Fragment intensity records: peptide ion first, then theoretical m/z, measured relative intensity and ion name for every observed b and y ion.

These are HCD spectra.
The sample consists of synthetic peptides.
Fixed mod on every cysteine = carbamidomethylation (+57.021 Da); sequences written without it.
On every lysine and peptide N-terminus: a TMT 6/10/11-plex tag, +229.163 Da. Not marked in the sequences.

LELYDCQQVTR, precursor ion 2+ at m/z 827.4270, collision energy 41
791.38 (100.0) = y6, 472.30 (94.0) = b2, 863.47 (76.0) = b5, 585.38 (71.0) = b3, 175.12 (63.0) = y1, 343.25 (53.0) = b1, 748.44 (31.0) = b4, 1182.56 (20.0) = y9
1023.50 (15.0) = b6, 276.17 (14.0) = y2, 906.41 (13.0) = y7, 1311.60 (13.0) = y10, 1069.47 (12.0) = y8, 631.35 (10.0) = y5, 375.24 (9.0) = y3, 1151.56 (9.0) = b7
503.29 (7.0) = y4, 1279.62 (5.0) = b8

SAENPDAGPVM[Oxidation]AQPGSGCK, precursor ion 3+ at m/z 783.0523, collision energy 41
834.43 (100.0) = y6, 631.32 (73.0) = b4, 971.46 (62.0) = b8, 843.40 (54.0) = b6, 914.44 (32.0) = b7, 517.28 (31.0) = b3, 737.38 (27.0) = y5, 593.33 (19.0) = y3
376.28 (17.0) = y1, 680.36 (16.0) = y4, 388.24 (12.0) = b2, 417.72 (12.0) = y6++, 317.20 (10.0) = b1, 536.31 (10.0) = y2, 728.38 (5.0) = b5, 1167.58 (5.0) = b10

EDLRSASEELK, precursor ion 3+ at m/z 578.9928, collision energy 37
631.37 (100.0) = y9++, 474.24 (67.0) = b2, 376.28 (18.0) = y1, 489.36 (16.0) = y2, 618.40 (14.0) = y3, 623.81 (11.0) = b9++, 372.22 (9.0) = b4++, 834.48 (8.0) = y5
559.29 (7.0) = b8++, 747.45 (7.0) = y4, 992.55 (7.0) = y7, 359.21 (6.0) = b1, 688.88 (6.0) = y10++, 587.32 (5.0) = b3, 680.35 (4.0) = b10++, 905.51 (4.0) = y6
1246.61 (3.0) = b9, 415.73 (2.0) = b5++, 574.83 (2.0) = y8++, 451.25 (1.0) = b6++, 494.77 (1.0) = b7++, 1117.57 (1.0) = b8, 1359.70 (1.0) = b10

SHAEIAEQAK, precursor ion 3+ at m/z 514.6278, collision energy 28
327.67 (100.0) = b4++, 384.22 (85.0) = b5++, 447.31 (78.0) = y2, 419.73 (69.0) = b6++, 376.28 (53.0) = y1, 484.26 (51.0) = b7++, 575.37 (50.0) = y3, 654.34 (38.0) = b4
704.41 (34.0) = y4, 548.29 (30.0) = b8++, 775.45 (25.0) = y5, 767.42 (19.0) = b5, 838.46 (15.0) = b6, 509.29 (12.0) = y7++, 967.50 (11.0) = b7, 288.19 (9.0) = y3++
583.80 (9.0) = b9++, 454.26 (8.0) = b2, 525.30 (8.0) = b3, 263.15 (6.0) = b3++, 352.71 (4.0) = y4++, 227.63 (3.0) = b2++, 888.54 (3.0) = y6, 388.23 (2.0) = y5++
444.77 (1.0) = y6++

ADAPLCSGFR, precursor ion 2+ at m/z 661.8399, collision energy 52
416.23 (100.0) = b2, 487.27 (58.0) = b3, 175.12 (37.0) = y1, 301.21 (19.0) = b1, 584.32 (11.0) = b4, 466.24 (6.0) = y4, 379.21 (5.0) = y3, 697.41 (5.0) = b5
907.45 (4.0) = y8, 322.19 (3.0) = y2, 626.27 (2.0) = y5, 836.41 (2.0) = y7

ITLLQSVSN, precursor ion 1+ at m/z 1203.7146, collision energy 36
557.39 (100.0) = b3, 444.30 (83.0) = b2, 670.47 (70.0) = b4, 798.53 (58.0) = b5, 343.25 (44.0) = b1, 885.56 (38.0) = b6, 984.63 (5.0) = b7, 220.09 (4.0) = y2
1071.66 (3.0) = b8, 133.06 (2.0) = y1

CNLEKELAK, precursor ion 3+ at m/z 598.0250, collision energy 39
616.84 (100.0) = b6++, 376.28 (94.0) = y1, 447.31 (87.0) = y2, 617.33 (72.0) = b3, 523.85 (71.0) = y5++, 560.40 (68.0) = y3, 390.20 (57.0) = b1, 701.94 (56.0) = y8++
746.37 (54.0) = b4, 673.38 (52.0) = b7++, 708.90 (46.0) = b8++, 504.24 (42.0) = b2, 689.44 (42.0) = y4, 552.32 (37.0) = b5++, 588.37 (35.0) = y6++, 644.92 (29.0) = y7++
1232.67 (6.0) = b6

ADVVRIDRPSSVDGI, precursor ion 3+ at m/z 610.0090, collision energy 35
416.23 (100.0) = b2, 706.90 (85.7) = y13++, 499.80 (71.4) = b7++, 189.12 (28.6) = y2, 385.74 (28.6) = b5++, 515.30 (28.6) = b3, 830.44 (28.6) = y8, 132.10 (14.3) = y1
577.85 (14.3) = b8++

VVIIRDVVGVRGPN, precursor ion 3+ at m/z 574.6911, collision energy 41
541.39 (100.0) = b3, 428.31 (69.6) = b2, 463.31 (66.1) = b6++, 590.88 (62.5) = b9++, 599.33 (42.8) = y6, 640.42 (41.1) = b10++, 230.11 (39.3) = y2, 329.24 (35.7) = b1
698.39 (28.6) = y7, 797.46 (28.6) = y8, 287.14 (26.8) = y3, 654.48 (25.0) = b4, 912.49 (21.4) = y9, 562.37 (19.6) = b8++, 697.42 (16.1) = y13++, 405.79 (14.3) = b5++
512.84 (14.3) = b7++, 133.06 (8.9) = y1, 647.88 (7.1) = y12++, 443.24 (5.4) = y4, 542.30 (5.4) = y5, 1180.76 (3.6) = b9

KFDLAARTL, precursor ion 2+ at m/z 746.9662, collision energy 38
644.41 (100.0) = y6, 849.52 (70.0) = b3, 630.90 (40.0) = b7++, 517.33 (26.0) = b5++, 587.43 (20.0) = b1, 552.84 (19.0) = b6++, 531.32 (18.0) = y5, 481.81 (11.0) = b4++
906.50 (11.0) = y8, 681.42 (9.0) = b8++, 233.15 (7.0) = y2, 962.61 (7.0) = b4, 1033.64 (7.0) = b5, 460.29 (5.0) = y4, 734.50 (5.0) = b2, 759.44 (5.0) = y7
1104.68 (5.0) = b6, 389.25 (4.0) = y3, 132.10 (1.0) = y1

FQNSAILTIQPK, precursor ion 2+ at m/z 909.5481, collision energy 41
473.33 (100.0) = y2, 777.41 (55.0) = b5, 377.24 (36.0) = b1, 706.37 (32.0) = b4, 376.28 (30.0) = y1, 890.49 (30.0) = b6, 505.30 (26.0) = b2, 619.34 (21.0) = b3
1003.58 (14.0) = b7, 1104.63 (7.0) = b8, 601.39 (6.0) = y3, 714.47 (3.0) = y4, 815.52 (3.0) = y5, 928.60 (2.0) = y6

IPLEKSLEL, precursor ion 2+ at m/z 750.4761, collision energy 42
343.25 (100.0) = b1, 1157.70 (49.0) = y8, 818.52 (14.0) = y5, 563.87 (10.0) = b6++, 947.56 (10.0) = y6, 682.43 (7.0) = b4, 1060.65 (6.0) = y7, 553.39 (5.0) = b3
684.93 (5.0) = b8++, 440.31 (4.0) = b2, 520.35 (4.0) = b5++, 620.41 (4.0) = b7++

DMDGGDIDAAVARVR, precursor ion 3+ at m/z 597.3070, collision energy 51
345.20 (100.0) = b1, 175.12 (87.0) = y1, 591.26 (70.0) = b3, 820.33 (68.0) = b6, 476.24 (37.0) = b2, 371.74 (30.0) = y7++, 274.19 (23.0) = y2, 648.29 (23.0) = b4
705.31 (23.0) = b5, 501.33 (7.0) = y4, 300.70 (6.0) = y5++, 336.22 (6.0) = y6++, 1048.45 (6.0) = b8, 742.47 (5.0) = y7, 671.43 (4.0) = y6, 251.17 (3.0) = y4++
430.29 (3.0) = y3, 600.39 (3.0) = y5, 429.25 (2.0) = y8++, 485.79 (2.0) = y9++, 933.42 (2.0) = b7, 215.65 (1.0) = y3++, 857.50 (1.0) = y8, 1119.48 (1.0) = b9

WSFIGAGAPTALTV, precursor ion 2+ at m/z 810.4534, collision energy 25
1019.55 (100.0) = b8, 601.36 (22.0) = y6, 219.13 (21.0) = y2, 891.49 (12.0) = b6, 763.43 (11.0) = b4, 948.51 (11.0) = b7, 1288.69 (11.0) = b11, 1401.77 (7.0) = b12
650.35 (5.0) = b3, 1217.65 (5.0) = b10, 820.46 (4.0) = b5, 332.22 (3.0) = y3, 729.41 (2.0) = y8, 857.47 (2.0) = y10, 416.25 (1.0) = b1, 503.28 (1.0) = b2
672.39 (1.0) = y7